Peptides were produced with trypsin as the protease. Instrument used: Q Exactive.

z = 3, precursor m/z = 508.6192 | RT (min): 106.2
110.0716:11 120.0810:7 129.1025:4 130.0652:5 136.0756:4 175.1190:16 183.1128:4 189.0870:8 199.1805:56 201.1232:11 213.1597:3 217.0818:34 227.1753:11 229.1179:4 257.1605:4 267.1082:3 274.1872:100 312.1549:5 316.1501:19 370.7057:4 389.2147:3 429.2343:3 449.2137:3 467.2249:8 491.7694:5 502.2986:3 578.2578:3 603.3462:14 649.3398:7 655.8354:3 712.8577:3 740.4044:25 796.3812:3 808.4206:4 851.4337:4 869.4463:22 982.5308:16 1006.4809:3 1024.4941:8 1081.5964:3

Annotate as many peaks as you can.
* 175.12 = y(1)+
* 274.19 = y(2)+
* 389.21 = y(3)+
* 502.30 = y(4)+
* 603.35 = y(5)+
* 740.40 = y(6)+
* 370.71 = y(6)++
* 869.45 = y(7)+
* 982.53 = y(8)+
* 491.77 = y(8)++
* 1081.60 = y(9)+
* 649.34 = y(11)++
* 227.18 = b(2)+
* 257.16 = y(2)-NH3+
* 851.43 = y(7)-H2O+
* 199.18 = a(2)+
* 183.11 = int. LS-H2O
* 189.09 = int. SE-CO
* 201.12 = int. LS
* 213.16 = int. VL
* 217.08 = int. SE
* 229.12 = int. EV
* 267.11 = int. EH
* 316.15 = int. SEV
* 429.23 = int. LSEV
* 467.22 = int. HTLD
* 110.07 = imm. H

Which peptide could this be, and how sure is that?
LLSEVLEHTLDVR
Certainty: 99%

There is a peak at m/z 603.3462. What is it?
m/z 603.3462, ion y(5)+, the last 5 residues (TLDVR), charge 1+.

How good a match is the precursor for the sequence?
Calculated m/z 508.6191 implies an error of +0.2 ppm.